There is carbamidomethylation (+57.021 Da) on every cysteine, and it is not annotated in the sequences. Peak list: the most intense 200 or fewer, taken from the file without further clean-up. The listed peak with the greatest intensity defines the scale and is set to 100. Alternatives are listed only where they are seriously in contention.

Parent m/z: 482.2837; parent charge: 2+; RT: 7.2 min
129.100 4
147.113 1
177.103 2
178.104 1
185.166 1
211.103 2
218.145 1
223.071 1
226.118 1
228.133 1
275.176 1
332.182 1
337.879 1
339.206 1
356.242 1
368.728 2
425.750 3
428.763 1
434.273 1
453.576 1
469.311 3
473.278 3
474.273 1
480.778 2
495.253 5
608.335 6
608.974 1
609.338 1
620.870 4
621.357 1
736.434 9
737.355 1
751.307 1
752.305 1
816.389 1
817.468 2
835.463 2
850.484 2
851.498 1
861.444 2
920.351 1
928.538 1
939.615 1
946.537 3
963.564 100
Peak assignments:
y_1	147.113
y_3	275.176
y_5	495.253
y_6	608.335
y_7	736.434
y_7²⁺	368.728
y_8	850.484
y_8²⁺	425.750
b_2	228.133
b_4	469.311
b_8	817.468
y_1-H2O	129.100
b_2-NH3	211.103
b_3-NH3	339.206
parent-H2O²⁺	473.278
parent	963.564
y_6 M+1	609.338
Leading candidate: LNKLYGGAK [0.99]
Modified residues: none | Monoisotopic mass: 962.5549 Da | Precursor mass error: -2.1 ppm | Bonds covered: 6 of 8 | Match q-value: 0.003 | Observed mass: 962.553 Da | Residues whose order the peaks leave open: Y5-G6, G7-A8

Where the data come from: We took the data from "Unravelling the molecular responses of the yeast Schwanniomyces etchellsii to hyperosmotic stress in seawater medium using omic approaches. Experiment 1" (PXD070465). Recorded for this sample: organism: Schwanniomyces etchellsii; strain: CECT 11406; material: yeast cells. enzyme=trypsin. Spectrometer: TripleTOF 6600+.